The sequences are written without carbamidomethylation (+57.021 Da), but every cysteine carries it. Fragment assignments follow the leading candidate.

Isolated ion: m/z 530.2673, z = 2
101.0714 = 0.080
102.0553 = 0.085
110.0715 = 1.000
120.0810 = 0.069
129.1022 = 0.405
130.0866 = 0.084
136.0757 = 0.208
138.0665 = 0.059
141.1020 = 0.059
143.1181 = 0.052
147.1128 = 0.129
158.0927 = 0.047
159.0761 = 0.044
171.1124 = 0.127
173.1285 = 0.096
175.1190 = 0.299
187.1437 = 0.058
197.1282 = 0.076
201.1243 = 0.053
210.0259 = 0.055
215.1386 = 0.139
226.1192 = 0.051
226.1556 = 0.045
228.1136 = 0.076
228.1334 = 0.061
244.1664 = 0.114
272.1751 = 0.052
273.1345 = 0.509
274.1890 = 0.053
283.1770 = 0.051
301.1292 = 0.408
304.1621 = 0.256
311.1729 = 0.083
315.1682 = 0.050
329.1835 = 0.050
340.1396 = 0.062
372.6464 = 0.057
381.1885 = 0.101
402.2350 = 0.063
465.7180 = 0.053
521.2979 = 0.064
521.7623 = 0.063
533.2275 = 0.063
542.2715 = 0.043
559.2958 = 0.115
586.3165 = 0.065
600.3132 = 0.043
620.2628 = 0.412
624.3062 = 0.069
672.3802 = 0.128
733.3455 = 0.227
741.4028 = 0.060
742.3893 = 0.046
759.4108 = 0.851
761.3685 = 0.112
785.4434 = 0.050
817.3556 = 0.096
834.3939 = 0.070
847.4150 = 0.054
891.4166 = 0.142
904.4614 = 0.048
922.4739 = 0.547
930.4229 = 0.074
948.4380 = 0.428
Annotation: 175.1190: y1+, 559.2958: y5+, 672.3802: y6+, 759.4108: y7+, 922.4739: y8+, 301.1292: b2+, 158.0927: y1-NH3+, 542.2715: y5-NH3+, 741.4028: y7-H2O+, 742.3893: y7-NH3+, 904.4614: y8-H2O+, 273.1345: a2+, 521.7623: precursor-NH3++, 173.1285: int(SI-CO), 201.1243: int(SI), 228.1334: int(IN), 315.1682: int(SIN), 110.0715: imm(H), 136.0757: imm(Y)
Candidates, best first:
#1 HYSINVNGR, near certain
Modified residues: none
Chemical formula: C45H70N16O14
Theoretical neutral mass: 1058.5257 Da
Error: -5.4 ppm
Cleavages seen: 5 of 8
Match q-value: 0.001
Protein: Galectin (DPMN_096048, A0A9D4L801)
Protein positions: 121-129
Precursor neutral mass: 1058.520 Da
Peptide ends: one end was not made by the enzyme

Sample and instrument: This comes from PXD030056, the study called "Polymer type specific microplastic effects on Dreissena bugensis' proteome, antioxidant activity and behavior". The sample was taken from Dreissena rostriformis bugensis. The sample: material: digestive gland. The protease used was trypsin. For these measurements the instrument was Q Exactive HF-X.